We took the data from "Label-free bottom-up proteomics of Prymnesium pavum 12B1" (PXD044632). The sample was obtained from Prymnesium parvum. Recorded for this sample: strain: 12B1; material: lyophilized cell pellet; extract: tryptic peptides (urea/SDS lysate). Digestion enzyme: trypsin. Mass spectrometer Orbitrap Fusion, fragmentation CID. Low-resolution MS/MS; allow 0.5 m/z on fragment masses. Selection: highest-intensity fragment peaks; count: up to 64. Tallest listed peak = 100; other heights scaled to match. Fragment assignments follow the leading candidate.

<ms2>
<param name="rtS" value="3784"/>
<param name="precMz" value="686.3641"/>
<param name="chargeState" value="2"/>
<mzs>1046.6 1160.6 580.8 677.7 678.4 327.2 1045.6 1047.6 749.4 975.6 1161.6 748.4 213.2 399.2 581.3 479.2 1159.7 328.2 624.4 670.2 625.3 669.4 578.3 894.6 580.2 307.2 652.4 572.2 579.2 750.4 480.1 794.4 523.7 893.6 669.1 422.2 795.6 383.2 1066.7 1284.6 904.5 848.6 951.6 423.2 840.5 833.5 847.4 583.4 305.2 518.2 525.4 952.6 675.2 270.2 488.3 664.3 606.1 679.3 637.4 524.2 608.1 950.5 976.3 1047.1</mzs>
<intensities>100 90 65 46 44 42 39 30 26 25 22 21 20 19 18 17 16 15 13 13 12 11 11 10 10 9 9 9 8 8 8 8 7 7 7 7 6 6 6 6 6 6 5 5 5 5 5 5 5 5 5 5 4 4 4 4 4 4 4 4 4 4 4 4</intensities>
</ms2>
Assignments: 307.2: y2, 422.2: y3, 479.2: y4, 578.3: y5, 748.4: y7, 847.4: y8, 1045.6: y10, 1159.7: y11, 580.8: y11^2, 213.2: b2, 327.2: b3, 525.4: b5, 624.4: b6, 794.4: b8, 893.6: b9, 950.5: b10, 677.7: p-H2O^2
Top hit: VINPTVAVVGDC(cam)K (99%)
Modifications: carbamidomethylation on C12
Formula: C59H102N16O19S
Monoisotopic mass: 1370.7228 Da
Intensity explained: 35%
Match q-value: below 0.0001
Source protein: Acetolactate synthase (AB1Y20_005076, A0AB34J562)
Location: 354-366
Organism: Prymnesium parvum
Precursor neutral mass: 1370.714 Da